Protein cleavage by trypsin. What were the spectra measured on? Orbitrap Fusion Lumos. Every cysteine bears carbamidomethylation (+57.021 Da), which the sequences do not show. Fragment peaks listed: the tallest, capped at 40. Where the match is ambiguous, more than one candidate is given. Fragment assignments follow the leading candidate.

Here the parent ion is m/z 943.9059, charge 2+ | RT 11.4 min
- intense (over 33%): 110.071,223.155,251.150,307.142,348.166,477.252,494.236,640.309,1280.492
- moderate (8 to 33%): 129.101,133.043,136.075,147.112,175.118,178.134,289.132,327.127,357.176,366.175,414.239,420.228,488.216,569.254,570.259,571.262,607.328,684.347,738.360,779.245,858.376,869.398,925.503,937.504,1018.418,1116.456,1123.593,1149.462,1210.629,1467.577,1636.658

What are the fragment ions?
y1 +K (147.112); y2 +C (307.142); y3 +I (420.228); y4 +G (477.252); y5 +Y (640.309); y7 +SM (858.376); y8 +C (1018.418); y9 +M (1149.462); y10 +M (1280.492); y13 +DQI (1636.658); b2 +HL (251.150); b3 +D (366.175); b4 +Q (494.236); b5 +I (607.328); b6 +M (738.360); b7 +M (869.398); b9 +CS (1116.456); b12 +MYG (1467.577); y1-H2O (129.101); y2-H2O (289.132); b3-H2O (348.166); a2 (223.155); int LDQ (357.176); int DQIM (488.216); imm(H) (110.071); imm(C(cam)) (133.043); imm(Y) (136.075)

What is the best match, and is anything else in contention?
HLDQIMMCSMYGICK, probability 99%

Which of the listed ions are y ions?
y1, y2, y3, y4, y5, y7, y8, y9, y10 and y13.